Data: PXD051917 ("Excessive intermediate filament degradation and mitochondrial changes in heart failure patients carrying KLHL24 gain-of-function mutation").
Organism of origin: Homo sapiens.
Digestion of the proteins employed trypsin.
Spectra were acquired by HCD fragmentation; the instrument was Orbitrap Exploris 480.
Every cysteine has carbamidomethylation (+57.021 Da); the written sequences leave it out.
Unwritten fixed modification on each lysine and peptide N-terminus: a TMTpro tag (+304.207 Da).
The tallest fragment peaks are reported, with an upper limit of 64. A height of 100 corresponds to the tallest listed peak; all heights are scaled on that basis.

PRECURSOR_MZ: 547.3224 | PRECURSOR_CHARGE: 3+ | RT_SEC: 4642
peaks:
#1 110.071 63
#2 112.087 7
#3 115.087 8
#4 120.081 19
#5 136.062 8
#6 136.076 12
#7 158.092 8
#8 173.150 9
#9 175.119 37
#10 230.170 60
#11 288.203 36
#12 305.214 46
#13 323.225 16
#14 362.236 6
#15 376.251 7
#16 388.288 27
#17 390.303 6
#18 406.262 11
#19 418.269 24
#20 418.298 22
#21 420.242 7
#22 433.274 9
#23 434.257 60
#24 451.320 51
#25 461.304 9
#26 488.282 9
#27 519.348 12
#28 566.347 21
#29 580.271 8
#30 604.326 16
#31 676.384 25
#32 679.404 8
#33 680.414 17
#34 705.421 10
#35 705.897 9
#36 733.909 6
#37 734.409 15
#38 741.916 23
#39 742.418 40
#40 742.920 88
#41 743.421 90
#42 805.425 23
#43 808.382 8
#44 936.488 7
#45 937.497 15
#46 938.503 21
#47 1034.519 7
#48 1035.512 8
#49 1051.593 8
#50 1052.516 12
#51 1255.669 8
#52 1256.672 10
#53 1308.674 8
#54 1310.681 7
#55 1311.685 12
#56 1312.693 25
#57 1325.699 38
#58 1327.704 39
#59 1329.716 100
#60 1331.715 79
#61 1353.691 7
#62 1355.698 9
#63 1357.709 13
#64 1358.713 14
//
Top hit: ELEELRDK 99%
Elemental formula: C59[13C]14H124N14[15N]4O23 | Precursor error: +1.0 ppm | Bond coverage: 5 of 7 | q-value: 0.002 | Species: Homo sapiens | Precursor neutral mass: 1638.945 Da | Residues whose order the peaks leave open: L2-E3, L5-R6
Assignments:
m/z 451.320: y1
m/z 566.347: y2
m/z 418.269: y4^2
m/z 434.257: b1
m/z 676.384: b3
m/z 805.425: b4
m/z 705.421: y3-NH3
m/z 406.262: a1
m/z 519.348: a2
m/z 112.087: immonium R-NH3
m/z 305.214: whole tag